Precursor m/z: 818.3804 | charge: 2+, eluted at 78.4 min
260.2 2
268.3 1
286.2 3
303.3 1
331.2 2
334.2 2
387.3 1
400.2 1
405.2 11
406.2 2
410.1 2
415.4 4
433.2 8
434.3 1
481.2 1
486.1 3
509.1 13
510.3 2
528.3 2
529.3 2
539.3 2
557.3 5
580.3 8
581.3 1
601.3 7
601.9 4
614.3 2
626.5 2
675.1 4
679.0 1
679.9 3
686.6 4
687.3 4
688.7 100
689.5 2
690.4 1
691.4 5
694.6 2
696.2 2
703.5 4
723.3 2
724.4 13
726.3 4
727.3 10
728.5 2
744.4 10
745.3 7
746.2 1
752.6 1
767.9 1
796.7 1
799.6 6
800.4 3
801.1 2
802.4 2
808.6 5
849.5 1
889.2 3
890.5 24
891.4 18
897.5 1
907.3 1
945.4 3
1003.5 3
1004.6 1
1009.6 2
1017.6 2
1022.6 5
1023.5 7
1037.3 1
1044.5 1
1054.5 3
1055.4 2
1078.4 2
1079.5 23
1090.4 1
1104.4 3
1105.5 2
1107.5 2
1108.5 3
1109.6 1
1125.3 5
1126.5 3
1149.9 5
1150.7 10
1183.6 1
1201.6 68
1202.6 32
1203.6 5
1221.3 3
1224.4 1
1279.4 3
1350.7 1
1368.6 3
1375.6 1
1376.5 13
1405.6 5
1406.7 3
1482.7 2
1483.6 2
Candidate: MGAPEAGMAEYLFDK(+6.02), probability 99%
Modifications: a heavy SILAC label on K15
Precursor error: +2.8 ppm
Bonds covered: 10 of 14
Species: Mus musculus
Precursor neutral mass: 1634.746 Da
Stretches of unproven order: M1-G2, P4-E5, M8-E10
Fragment matches:
| m/z | ion |
|---|---|
| 415.4 | y3 |
| 486.1 | b5 |
| 557.3 | b6 |
| 688.7 | y12++ |
| 691.4 | y5 |
| 724.4 | y13++ |
| 727.3 | b8-H2O |
| 728.5 | b8-H2O isotope |
| 945.4 | b10 |
| 1022.6 | y8 |
| 1079.5 | y9 |
| 1108.5 | b11 |
| 1109.6 | b11 isotope |
| 1150.7 | y10 |
| 1368.6 | b13 |
| 1376.5 | y12 |
| 1483.6 | b14 |

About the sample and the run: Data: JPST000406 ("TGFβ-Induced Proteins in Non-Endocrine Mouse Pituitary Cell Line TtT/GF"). The sample was sourced from Mus musculus. Sample details: strain: TtT/GF; material: cultured cells; silac mix: vehicle (light) and SB431542 TGFβ receptor I inhibitor (heavy); fraction: fraction 3. Digestion: trypsin. Instrument = LTQ Orbitrap. Low-resolution MS/MS; allow 0.5 m/z on fragment masses.